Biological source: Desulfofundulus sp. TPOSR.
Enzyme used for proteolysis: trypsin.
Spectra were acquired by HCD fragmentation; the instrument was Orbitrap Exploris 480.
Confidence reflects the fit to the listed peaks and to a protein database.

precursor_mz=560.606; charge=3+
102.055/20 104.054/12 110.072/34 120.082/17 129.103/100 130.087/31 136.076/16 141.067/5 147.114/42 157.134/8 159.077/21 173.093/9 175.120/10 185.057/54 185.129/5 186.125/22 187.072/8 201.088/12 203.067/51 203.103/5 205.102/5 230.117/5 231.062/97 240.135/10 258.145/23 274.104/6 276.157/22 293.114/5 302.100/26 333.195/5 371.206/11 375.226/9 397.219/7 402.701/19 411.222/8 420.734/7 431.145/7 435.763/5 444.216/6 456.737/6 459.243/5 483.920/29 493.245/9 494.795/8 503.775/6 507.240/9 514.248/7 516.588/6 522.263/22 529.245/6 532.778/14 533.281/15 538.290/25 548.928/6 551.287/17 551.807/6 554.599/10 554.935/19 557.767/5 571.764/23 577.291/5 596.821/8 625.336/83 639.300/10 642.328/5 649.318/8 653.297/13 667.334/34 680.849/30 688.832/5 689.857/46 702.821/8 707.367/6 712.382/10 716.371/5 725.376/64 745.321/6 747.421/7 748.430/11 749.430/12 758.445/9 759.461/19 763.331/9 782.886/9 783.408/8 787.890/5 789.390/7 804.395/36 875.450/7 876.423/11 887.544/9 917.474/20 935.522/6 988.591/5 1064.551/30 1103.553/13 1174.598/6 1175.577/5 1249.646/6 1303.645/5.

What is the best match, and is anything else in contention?
DDAEGKFLHEYVEK, high, 99%

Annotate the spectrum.
102.06 → immonium E
110.07 → immonium H
120.08 → immonium F
129.10 → y1-H2O
130.09 → y1-NH3
136.08 → immonium Y
147.11 → y1
159.08 → internal DA-CO
173.09 → internal AE-CO
186.13 → internal GK
187.07 → internal DA
201.09 → internal AE
203.07 → a2
231.06 → b2
258.15 → y2-H2O
274.10 → a3
276.16 → y2
293.11 → internal EY
302.10 → b3
333.20 → internal GKF
375.23 → y3
402.70 → y6^2
431.15 → b4
459.24 → y7^2
483.92 → y12^3
507.24 → b9^2
522.26 → y13^3
529.25 → internal HEYV
532.78 → y8^2
533.28 → y8^2+i
538.29 → y4
554.60 → p-H2O^3
554.94 → p-NH3^3
571.76 → b10^2
596.82 → y9^2
625.34 → y10^2
649.32 → y5-H2O
653.30 → b11^2
667.33 → y5
680.85 → y11-H2O^2
689.86 → y11^2
716.37 → y12-H2O^2
725.38 → y12^2
745.32 → b7-H2O
763.33 → b7
782.89 → y13^2
804.40 → y6
876.42 → b8
917.47 → y7
1064.55 → y8